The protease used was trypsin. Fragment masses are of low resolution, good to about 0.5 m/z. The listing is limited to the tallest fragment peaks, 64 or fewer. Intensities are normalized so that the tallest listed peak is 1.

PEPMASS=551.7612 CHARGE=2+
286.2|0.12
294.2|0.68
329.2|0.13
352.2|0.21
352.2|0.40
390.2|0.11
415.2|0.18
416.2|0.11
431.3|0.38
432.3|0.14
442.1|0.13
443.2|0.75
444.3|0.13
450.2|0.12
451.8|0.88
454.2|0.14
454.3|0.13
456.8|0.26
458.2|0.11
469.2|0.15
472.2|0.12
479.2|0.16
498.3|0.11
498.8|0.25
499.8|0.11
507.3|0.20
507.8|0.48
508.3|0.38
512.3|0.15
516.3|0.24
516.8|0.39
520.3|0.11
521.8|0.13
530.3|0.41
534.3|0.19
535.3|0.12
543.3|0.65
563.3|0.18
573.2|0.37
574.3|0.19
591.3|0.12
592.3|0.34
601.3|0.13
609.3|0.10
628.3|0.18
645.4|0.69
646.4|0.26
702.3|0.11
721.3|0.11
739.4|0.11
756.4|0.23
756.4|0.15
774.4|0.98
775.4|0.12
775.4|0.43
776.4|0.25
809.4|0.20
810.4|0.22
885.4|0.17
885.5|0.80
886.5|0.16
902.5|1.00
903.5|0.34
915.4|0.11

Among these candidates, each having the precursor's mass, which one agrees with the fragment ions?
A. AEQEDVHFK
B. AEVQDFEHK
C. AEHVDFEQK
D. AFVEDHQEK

The answer is AEQEDVHFK, option A.

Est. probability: 0.99
Fragment assignments: 294.2 -> y2 | 431.3 -> y3 | 530.3 -> y4 | 645.4 -> y5 | 774.4 -> y6 | 902.5 -> y7 | 451.8 -> y7(2+) | 516.3 -> y8(2+) | 329.2 -> b3 | 458.2 -> b4 | 573.2 -> b5 | 809.4 -> b7 | 628.3 -> y5-NH3 | 756.4 -> y6-H2O | 885.4 -> y7-NH3 | 432.3 -> y3 M+1 | 646.4 -> y5 M+1 | 775.4 -> y6 M+1 | 903.5 -> y7 M+1